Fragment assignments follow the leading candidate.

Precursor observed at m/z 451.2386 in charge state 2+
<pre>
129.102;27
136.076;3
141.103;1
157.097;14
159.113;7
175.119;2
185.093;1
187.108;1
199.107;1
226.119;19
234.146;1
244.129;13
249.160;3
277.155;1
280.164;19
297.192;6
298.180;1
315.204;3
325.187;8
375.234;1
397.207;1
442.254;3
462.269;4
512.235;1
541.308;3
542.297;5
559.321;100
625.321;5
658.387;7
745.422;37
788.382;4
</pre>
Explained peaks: [(234.146, "y2 +SK"), (397.207, "y3 +Y"), (512.235, "y4 +D"), (625.321, "y5 +I"), (788.382, "y6 +Y"), (277.155, "b2 +IY"), (129.102, "y1-H2O"), (249.160, "a2"), (136.076, "imm(Y)")]
Leading candidate: IYIDYSK (likely, 65%) or LYIDYSK (long shot, 25%)
These differ only by I and L, which have the same mass.
Measured neutral mass: 900.463 Da
Looks chimeric with: GVSVPSISR (2+), giving b2 157.097, y1 175.119, b3 244.129, y3 375.234, y4 462.269, y5 559.321, y6 658.387, y7 745.422

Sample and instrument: The study's record names Nitratidesulfovibrio vulgaris str. Hildenborough and Methanococcus maripaludis S2. Sample details: treatment: monoculture; material: whole cells; medium: CCMA medium, anaerobic, 37 °C; time: stationary phase. Enzymatic digestion was performed using trypsin. The instrument was Orbitrap Exploris 480, and the fragmentation method was HCD.